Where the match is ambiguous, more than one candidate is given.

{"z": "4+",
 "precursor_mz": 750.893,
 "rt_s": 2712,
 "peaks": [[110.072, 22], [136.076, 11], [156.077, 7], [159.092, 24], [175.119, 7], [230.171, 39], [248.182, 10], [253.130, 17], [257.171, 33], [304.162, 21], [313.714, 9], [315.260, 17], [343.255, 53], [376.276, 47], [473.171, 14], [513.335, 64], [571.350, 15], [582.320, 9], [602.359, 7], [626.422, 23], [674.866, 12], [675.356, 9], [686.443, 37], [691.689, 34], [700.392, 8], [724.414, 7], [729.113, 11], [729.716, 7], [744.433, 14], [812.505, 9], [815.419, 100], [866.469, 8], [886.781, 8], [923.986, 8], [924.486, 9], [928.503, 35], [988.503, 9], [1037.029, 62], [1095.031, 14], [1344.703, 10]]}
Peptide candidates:
1. (+229.16)-IPMEDIPEDEDK(+229.16)C(+57.02)SAWLHK(+229.16) | 99%
Calculated monoisotopic mass: 2999.5341 Da | Backbone bonds with an ion: 13 of 18 | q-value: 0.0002 | Protein: 1-acyl-sn-glycerol-3-phosphate acyltransferase delta (Agpat4, Q924S1) | Location: 258-276 | Protein's organism: Rattus norvegicus | Neutral mass: 2999.543 Da | Order taken from the database: P2-M3, E10-D11, K12-A15
Peaks accounted for: 110.072: immonium H, 159.092: immonium W, 230.171: cleaved tag, 257.171: y2++, 313.714: y3++, 315.260: a1, 343.255: b1, 376.276: y1, 473.171: internal PMED, 513.335: y2, 571.350: b3, 626.422: y3, 691.689: y13+++, 700.392: b4, 744.433: y8++, 812.505: y4, 815.419: b5, 866.469: y10++, 923.986: y11++, 924.486: y11++ isotope, 928.503: b6, 988.503: y12++, 1037.029: y13++, 1095.031: b15++

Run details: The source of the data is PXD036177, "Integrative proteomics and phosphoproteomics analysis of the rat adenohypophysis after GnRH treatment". The sample originates from Rattus norvegicus. The sample: material: adenohypophysis; multiplexed conditions: negative control and GnRH (gonadorelin) treated. Protein cleavage by trypsin. Note that the data were acquired on Q Exactive HF with HCD fragmentation.